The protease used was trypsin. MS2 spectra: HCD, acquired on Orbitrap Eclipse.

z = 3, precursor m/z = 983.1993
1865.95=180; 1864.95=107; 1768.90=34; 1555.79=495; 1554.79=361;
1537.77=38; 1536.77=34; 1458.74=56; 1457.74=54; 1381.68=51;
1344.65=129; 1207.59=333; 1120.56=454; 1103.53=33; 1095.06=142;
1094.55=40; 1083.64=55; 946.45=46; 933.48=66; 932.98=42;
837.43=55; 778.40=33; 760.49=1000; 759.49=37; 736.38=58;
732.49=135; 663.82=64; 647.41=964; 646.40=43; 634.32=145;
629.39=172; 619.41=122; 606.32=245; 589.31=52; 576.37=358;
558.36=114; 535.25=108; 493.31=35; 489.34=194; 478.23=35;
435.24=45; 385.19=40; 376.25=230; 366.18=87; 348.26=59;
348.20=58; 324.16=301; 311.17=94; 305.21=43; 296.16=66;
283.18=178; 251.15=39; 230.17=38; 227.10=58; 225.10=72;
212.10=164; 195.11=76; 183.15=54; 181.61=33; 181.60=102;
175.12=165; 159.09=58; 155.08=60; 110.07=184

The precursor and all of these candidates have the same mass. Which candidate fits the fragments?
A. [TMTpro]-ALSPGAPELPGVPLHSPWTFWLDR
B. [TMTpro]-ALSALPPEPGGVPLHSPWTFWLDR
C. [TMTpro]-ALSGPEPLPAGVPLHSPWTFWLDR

Answer: B
Matched fragment ions of the b and y series: 12 for A, 18 for B and 12 for C.

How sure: 99%
Ions assigned: imm(H) (110.07), internal PG (155.08), imm(W) (159.09), y1+ (175.12), internal PP (195.11), internal PGG (212.10), internal HS (225.10), internal PE (227.10), internal LH (251.15), tag ion (305.21), internal PGGV (311.17), internal PPE (324.16), internal PLH (348.20), a1+ (348.26), b1+ (376.25), internal PWT (385.19), internal PLHS (435.24), internal PPEPG (478.23), b2+ (489.34), internal PPEPGG (535.25), b3-H2O+ (558.36), b3+ (576.37), y4+ (589.31), a4+ (619.41), b4-H2O+ (629.39), b4+ (647.41), y10-H2O++ (663.82), a5+ (732.49), y5+ (736.38), b5+ (760.49), y6+ (837.43), y16++ (932.98), y16++ 13C (933.48), b8+ (1083.64), y19++ (1094.55), y8-NH3+ (1103.53), y8+ (1120.56), y9+ (1207.59), y10+ (1344.65), y11+ (1457.74), y11+ 13C (1458.74), y12-H2O+ (1536.77), y12-NH3+ (1537.77), y12+ (1554.79), y12+ 13C (1555.79), y16+ (1864.95), y16+ 13C (1865.95)